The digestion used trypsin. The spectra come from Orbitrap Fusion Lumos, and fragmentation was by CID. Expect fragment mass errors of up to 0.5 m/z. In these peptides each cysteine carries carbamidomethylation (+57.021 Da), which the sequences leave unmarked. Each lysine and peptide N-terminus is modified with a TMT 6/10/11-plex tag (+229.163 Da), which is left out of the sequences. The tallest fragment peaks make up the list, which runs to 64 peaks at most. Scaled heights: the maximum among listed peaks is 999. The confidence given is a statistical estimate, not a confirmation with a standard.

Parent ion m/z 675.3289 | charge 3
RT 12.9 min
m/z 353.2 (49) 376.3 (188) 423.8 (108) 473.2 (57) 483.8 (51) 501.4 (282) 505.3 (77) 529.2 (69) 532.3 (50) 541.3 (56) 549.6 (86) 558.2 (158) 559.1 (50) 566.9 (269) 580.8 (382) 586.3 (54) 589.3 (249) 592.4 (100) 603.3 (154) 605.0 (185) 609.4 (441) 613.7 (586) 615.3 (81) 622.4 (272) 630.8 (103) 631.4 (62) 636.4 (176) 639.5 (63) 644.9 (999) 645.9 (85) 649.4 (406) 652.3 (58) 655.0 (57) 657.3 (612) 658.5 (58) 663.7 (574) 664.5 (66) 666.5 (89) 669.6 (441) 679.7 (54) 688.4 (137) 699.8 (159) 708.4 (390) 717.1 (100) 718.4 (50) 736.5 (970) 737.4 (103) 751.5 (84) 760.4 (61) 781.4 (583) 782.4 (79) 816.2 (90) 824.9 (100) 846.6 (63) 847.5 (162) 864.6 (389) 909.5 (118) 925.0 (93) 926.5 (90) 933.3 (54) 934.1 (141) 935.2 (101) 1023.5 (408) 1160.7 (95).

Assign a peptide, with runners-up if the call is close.
YTDGDQNHQSGSEK
Confidence: 0.99

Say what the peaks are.
- b9²⁺, 644.9
- y5, 736.5
- b5, 781.4
- precursor-H2O³⁺, 669.6
- b3, 609.4
- b7, 1023.5
- y4, 649.4
- y11²⁺, 708.4
- y6, 864.6
- b8²⁺, 580.8
- y7²⁺, 501.4
- y9²⁺, 622.4
- y1, 376.3
- y6-NH3, 847.5
- b10²⁺, 688.4
- b6, 909.5
- y5 isotope, 737.4
- y3, 592.4
- b13²⁺, 824.9
- b11²⁺, 717.1
- b8, 1160.7
- b4, 666.5
- b12-H2O²⁺, 751.5
- b5 isotope, 782.4
- y2, 505.3
- y4-H2O, 631.4
- b12²⁺, 760.4
- y5-H2O, 718.4

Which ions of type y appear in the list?
y1, y2, y3, y4, y5, y6, y7, y9 and y11.

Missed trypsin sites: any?
No, none.

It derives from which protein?
Pseudouridylate synthase PUS7L (PUS7L, Q9H0K6), residues 94 to 107.

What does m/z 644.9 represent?
m/z 644.9 is labelled b9²⁺, which refers to the first 9 residues (YTDGDQNHQ), charge 2+.